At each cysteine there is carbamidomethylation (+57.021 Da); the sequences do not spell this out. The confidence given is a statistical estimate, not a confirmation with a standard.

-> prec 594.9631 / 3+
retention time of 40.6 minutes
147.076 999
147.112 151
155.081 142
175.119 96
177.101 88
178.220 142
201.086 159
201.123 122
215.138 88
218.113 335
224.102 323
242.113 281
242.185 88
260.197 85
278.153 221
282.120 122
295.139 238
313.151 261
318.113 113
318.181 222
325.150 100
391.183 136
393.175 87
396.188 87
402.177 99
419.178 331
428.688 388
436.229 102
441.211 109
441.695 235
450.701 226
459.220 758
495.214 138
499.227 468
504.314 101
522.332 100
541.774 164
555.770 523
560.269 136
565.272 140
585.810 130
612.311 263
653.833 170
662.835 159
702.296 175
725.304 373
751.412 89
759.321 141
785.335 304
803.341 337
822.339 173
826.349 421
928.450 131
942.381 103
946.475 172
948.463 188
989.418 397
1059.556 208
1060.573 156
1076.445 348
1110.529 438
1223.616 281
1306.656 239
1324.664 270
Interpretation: SGHHPGETPPLITPGSAQ
Match confidence: 0.99
Elemental formula: C77H119N23O26; Error: -1.2 ppm; Matched intensity: 59%; Cleavages seen: 11 of 17; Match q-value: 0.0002; Source protein: FXYD domain-containing ion transport regulator 3 (FXYD3, Q14802); Observed mass: 1781.867 Da; Peptide ends: one end was not made by the enzyme; Residues the ladder does not order: S1-H3, P5-E7, P14-S16
Fragment annotation: [(147.08, "y(1)+"), (155.08, "internal-PG"), (201.09, "y(2)-NH3+"), (215.14, "internal-IT"), (218.11, "y(2)+"), (224.10, "internal-PGS-H2O"), (242.11, "internal-PGS"), (282.12, "b(3)+"), (313.15, "internal-PGSA"), (391.18, "a(4)+"), (402.18, "b(8)++"), (419.18, "b(4)+"), (441.21, "y(5)-H2O+"), (441.70, "b(9)-H2O++"), (450.70, "b(9)++"), (459.22, "y(5)+"), (499.23, "b(10)++"), (522.33, "internal-PPLIT"), (555.77, "b(11)++"), (560.27, "y(6)+"), (612.31, "b(12)++"), (653.83, "b(13)-H2O++"), (662.84, "b(13)++"), (702.30, "b(7)+"), (785.34, "b(8)-H2O+"), (803.34, "b(8)+"), (1110.53, "b(11)+"), (1223.62, "b(12)+"), (1306.66, "b(13)-H2O+"), (1324.66, "b(13)+")]

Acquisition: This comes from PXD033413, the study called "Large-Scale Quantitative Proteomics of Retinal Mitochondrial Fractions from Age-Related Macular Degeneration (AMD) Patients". The sample derives from Homo sapiens. Cleavage enzyme: trypsin. Run on Orbitrap Fusion Lumos.